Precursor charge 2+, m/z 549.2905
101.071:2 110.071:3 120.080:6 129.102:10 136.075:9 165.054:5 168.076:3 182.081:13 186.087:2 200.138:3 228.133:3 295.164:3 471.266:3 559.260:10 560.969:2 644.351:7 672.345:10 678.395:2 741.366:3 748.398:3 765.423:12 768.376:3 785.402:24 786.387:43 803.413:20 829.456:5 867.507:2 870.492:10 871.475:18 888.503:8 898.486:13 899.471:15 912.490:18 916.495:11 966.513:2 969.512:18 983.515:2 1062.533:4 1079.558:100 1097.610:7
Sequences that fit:
1) QGFSRINIY [99%]
Modifications: none
Molecular formula: C50H76N14O14
Mass error: -0.1 ppm
Intensity explained: 58%
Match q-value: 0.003
Residues the ladder does not order: R5-N7
Annotated peaks: a1 at 101.071, imm. F at 120.080, imm. Y at 136.075, b2-H2O at 168.076, y1 at 182.081, b2 at 186.087, int. IN-CO at 200.138, int. IN at 228.133, y2 at 295.164, int. SRIN at 471.266, b5-NH3 at 559.260, b6-NH3 at 672.345, y5 at 678.395, y6-NH3 at 748.398, y6 at 765.423, b7-H2O at 785.402, b7-NH3 at 786.387, b7 at 803.413, a8 at 888.503, b8-H2O at 898.486, b8-NH3 at 899.471, y7 at 912.490, b8 at 916.495, y8 at 969.512

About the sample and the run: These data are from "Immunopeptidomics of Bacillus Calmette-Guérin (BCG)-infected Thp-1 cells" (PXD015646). Sample conditions: organism: Homo sapiens infected with Mycobacterium bovis BCG; strain: THP-1; material: macrophage-like cells (PMA-differentiated); treatment: infection with BCG-GFP; extract: HLA class I-bound peptides (W6/32 immunoprecipitation); fraction: pooled even HPLC fractions. Enzyme field: none; sample not digested. What were the spectra measured on? Orbitrap Fusion Lumos.